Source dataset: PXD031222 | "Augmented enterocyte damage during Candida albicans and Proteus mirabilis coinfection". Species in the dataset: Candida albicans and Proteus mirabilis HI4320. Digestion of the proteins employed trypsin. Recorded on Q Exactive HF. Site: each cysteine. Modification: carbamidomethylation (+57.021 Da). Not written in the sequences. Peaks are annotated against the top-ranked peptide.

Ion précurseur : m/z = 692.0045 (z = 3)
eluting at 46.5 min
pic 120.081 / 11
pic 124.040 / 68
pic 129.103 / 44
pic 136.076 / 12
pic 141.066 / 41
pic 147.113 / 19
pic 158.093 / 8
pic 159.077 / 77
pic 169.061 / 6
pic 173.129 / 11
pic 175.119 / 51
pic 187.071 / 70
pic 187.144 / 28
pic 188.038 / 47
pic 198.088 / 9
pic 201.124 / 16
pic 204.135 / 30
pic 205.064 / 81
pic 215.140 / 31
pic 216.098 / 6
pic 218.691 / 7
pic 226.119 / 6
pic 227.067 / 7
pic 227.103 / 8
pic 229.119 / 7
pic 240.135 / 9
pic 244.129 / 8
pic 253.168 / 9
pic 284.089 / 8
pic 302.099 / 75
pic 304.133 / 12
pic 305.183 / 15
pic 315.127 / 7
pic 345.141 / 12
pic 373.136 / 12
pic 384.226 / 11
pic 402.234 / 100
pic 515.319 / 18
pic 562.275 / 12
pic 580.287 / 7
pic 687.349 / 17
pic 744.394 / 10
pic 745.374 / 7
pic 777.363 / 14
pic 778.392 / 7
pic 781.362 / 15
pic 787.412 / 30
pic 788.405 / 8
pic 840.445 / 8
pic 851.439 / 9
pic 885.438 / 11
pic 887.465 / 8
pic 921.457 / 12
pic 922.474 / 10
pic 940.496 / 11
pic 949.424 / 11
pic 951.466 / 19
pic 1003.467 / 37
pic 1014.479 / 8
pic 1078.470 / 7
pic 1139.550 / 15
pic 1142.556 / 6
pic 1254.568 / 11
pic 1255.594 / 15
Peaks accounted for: 175.119 y1+ +R | 562.275 y5+ | 777.363 y7+ +NT | 1003.467 y9+ +PE | 580.287 y10++ +R | 687.349 y12++ +TL | 787.412 y14++ +SL | 851.439 y15++ +Q | 187.071 b2+ +GE | 302.099 b3+ +D | 373.136 b4+ +A | 158.093 y1-NH3+ | 169.061 b2-H2O+ | 284.089 b3-H2O+ | 159.077 a2+ | 345.141 a4+
Match: GEDAQSLTLRPENTAGCVR, 99%
Modifications: only the fixed ones
Molecular formula: C83H140N28O32S
Calculated monoisotopic mass: 2072.9909 Da
Mass error: +0.4 ppm
Backbone bonds with an ion: 10 of 18
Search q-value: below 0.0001
Protein's organism: Proteus mirabilis
Probable co-eluting peptide: GM[+15.9949]VEGM[+15.9949]DDLPTGK, charge 2, m/z 691.30; its peaks: 147.113 y1+ | 204.135 y2+ | 205.064 b2+ | 304.133 b3+ | 305.183 y3+ | 402.234 y4+ | 515.319 y5+ | 745.374 y7+ | 1078.470 y10+